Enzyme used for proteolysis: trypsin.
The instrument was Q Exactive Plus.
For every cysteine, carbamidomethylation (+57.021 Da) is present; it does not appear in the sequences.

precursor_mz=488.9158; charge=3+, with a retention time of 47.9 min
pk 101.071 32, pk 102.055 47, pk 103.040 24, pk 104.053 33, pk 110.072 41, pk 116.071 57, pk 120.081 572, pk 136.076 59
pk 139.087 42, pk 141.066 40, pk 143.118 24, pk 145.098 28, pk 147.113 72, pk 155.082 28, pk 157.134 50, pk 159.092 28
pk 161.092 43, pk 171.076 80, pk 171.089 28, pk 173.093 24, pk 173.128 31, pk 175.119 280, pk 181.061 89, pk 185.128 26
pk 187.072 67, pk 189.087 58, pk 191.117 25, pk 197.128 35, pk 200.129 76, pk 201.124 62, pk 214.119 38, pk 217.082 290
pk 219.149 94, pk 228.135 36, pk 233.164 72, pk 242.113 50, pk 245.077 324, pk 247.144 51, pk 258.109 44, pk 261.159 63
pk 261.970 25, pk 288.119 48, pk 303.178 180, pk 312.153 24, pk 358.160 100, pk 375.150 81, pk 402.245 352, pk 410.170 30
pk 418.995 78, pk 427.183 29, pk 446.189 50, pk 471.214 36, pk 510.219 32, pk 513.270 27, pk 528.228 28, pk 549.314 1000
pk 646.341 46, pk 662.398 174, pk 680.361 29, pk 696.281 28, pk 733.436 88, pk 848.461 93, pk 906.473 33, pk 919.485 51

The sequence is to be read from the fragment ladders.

For precursor m/z 488.9158 and charge 3+: neutral mass 1463.726 Da.

The y ions, taken from the C-terminus, build up from water plus a proton (19.018):
y1 175.119: +156.101 = R
y2 303.178: +128.059 = Q
y3 402.245: +99.067 = V
y4 549.314: +147.069 = F
y5 662.398: +113.084 = L/I
y6 733.436: +71.038 = A
y7 848.461: +115.025 = D
End of the y ladder to MH+: 616.27 = unidentified residues

b-ion series, N-terminus onward, starting at 1.007 (a proton):
b2 245.077: +244.070 = a gap that fits D + E, or M(+15.99) + P (order open)
b3 358.160: +113.083 = L/I

Given the precursor mass, the b ion at 358.160 and the y ion at 848.461 break bonds that are 259.12 apart: a gap that fits K + M (order open)

Partial sequence: [gap 244.070]L[gap 259.12]DALFVQR. Mass does not tell L from I, so L stands for either.

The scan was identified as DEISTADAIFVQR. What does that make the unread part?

244.070: DE, 244.070 by calculation
259.12: STA, 259.117 by calculation
The whole peptide comes to 1463.726 Da, against 1463.726 measured.

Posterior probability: 0.99
Ions assigned: 549.314 y4, 120.081 immonium F, 402.245 y3, 245.077 b2, 217.082 a2, 175.119 y1, 303.178 y2, 662.398 y5, 358.160 b3, 219.149 internal FV-CO, 848.461 y7, 733.436 y6, 375.150 internal STAD, 171.076 internal ST-H2O, 233.164 internal IF-CO, 187.072 internal AD, 261.159 internal IF, 201.124 internal IS, 189.087 internal ST, 247.144 internal FV, 157.134 internal AI-CO, 288.119 internal TAD, 102.055 immonium E, 258.109 internal ADA, 161.092 internal ST-CO, 228.135 internal VQ, 101.071 immonium Q, 173.128 internal IS-CO, 427.183 b4-H2O, 528.228 b5-H2O, 155.082 internal TA-H2O, 145.098 internal TA-CO, 185.128 internal AI, 173.093 internal TA